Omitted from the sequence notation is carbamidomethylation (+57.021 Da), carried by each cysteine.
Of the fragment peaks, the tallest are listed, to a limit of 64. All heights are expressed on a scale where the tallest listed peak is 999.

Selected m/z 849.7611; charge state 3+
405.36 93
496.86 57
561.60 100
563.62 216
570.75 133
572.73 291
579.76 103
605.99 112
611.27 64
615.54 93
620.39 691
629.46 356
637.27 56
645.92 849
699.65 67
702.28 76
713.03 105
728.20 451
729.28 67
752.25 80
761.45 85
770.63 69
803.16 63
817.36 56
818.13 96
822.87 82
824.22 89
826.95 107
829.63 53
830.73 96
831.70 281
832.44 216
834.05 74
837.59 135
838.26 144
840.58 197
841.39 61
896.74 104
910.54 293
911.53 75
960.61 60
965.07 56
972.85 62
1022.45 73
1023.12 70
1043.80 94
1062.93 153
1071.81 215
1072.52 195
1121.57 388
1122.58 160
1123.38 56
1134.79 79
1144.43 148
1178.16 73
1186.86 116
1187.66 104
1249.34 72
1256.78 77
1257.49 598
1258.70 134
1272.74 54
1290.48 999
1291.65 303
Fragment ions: 1290.48 y11, 645.92 y11(2+), 620.39 b11-18(2+), 1257.49 b11, 728.20 b6, 1121.57 b20(2+), 629.46 b11(2+), 1291.65 y11 M+1, 910.54 y16(2+), 572.73 b10(2+), 1071.81 b19(2+), 1062.93 b19-18(2+), 1144.43 b10, 1186.86 b21(2+), 561.60 y9(2+), 405.36 y3, 761.45 b14-18(2+), 1022.45 b18(2+), 770.63 b14(2+), 729.28 b6 M+1, 611.27 b5-18, 817.36 y14-18(2+)
ID: TRGWQVPAFTLPANCQDTVVMR
Chance of being right: 0.99
Elemental formula: C111H175N33O32S2
Calculated mass: 2546.2522 Da
Mass error: +3.6 ppm
Taxon: Akkermansia muciniphila
Neutral mass: 2546.261 Da
Order not shown by the fragments: T1-V6, P7-T10, P12-A13, C15-T18

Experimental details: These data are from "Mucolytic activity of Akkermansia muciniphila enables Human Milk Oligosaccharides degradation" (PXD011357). The sample under study is from Akkermansia muciniphila ATCC BAA-835. Protease: trypsin. Spectra were recorded on LTQ Orbitrap using CID fragmentation. Fragment m/z values are accurate only to about 0.5.